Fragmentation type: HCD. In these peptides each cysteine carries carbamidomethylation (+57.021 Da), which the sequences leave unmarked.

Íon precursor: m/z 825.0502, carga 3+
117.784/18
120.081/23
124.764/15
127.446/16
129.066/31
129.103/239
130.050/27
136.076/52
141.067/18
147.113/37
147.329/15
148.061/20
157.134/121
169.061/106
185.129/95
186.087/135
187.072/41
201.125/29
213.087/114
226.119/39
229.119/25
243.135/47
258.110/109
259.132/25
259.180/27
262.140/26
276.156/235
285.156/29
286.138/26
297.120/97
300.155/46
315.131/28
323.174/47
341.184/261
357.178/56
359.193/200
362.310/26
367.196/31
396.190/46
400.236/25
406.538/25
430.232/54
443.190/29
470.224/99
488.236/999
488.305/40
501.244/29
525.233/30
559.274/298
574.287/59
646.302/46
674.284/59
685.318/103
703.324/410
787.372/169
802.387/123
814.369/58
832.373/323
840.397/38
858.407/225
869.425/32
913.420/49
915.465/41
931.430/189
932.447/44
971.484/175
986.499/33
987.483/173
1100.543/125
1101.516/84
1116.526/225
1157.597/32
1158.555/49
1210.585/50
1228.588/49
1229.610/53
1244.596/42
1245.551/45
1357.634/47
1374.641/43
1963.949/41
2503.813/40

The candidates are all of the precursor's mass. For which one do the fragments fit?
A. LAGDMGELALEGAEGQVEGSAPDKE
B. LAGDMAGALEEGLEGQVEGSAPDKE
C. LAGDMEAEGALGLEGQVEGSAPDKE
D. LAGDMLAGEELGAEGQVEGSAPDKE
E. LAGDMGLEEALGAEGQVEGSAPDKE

Answer: A
Count of matched b and y ions: 19 for A, 14 for B, 14 for C, 16 for D and 16 for E.

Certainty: near certain
Interpreted peaks: 148.06: y1+ +E; 276.16: y2+ +K; 488.24: y4+ +PD; 559.27: y5+ +A; 646.30: y6+ +S; 703.32: y7+ +G; 832.37: y8+ +E; 931.43: y9+ +V; 1116.53: y11+ +GQ; 1245.55: y12+ +E; 185.13: b2+ +LA; 357.18: b4+ +GD; 674.28: b7+ +MGE; 787.37: b8+ +L; 858.41: b9+ +A; 971.48: b10+ +L; 1100.54: b11+ +E; 1228.59: b13+ +GA; 1357.63: b14+ +E; 130.05: y1-H2O+; 259.13: y2-NH3+; 470.22: y4-H2O+; 685.32: y7-H2O+; 814.37: y8-H2O+; 913.42: y9-H2O+; 840.40: b9-H2O+; 1210.59: b13-H2O+; 157.13: a2+; 129.07: AG internal; 169.06: GE-H2O internal; 186.09: GQ internal; 187.07: GE internal; 201.13: VE-CO internal; 213.09: PD internal; 229.12: VE internal; 243.14: EL internal; 258.11: EGA internal; 285.16: GQV internal; 286.14: VEG internal; 297.12: EGQ-H2O internal; 300.16: GEL internal; 315.13: EGQ internal; 341.18: PDK internal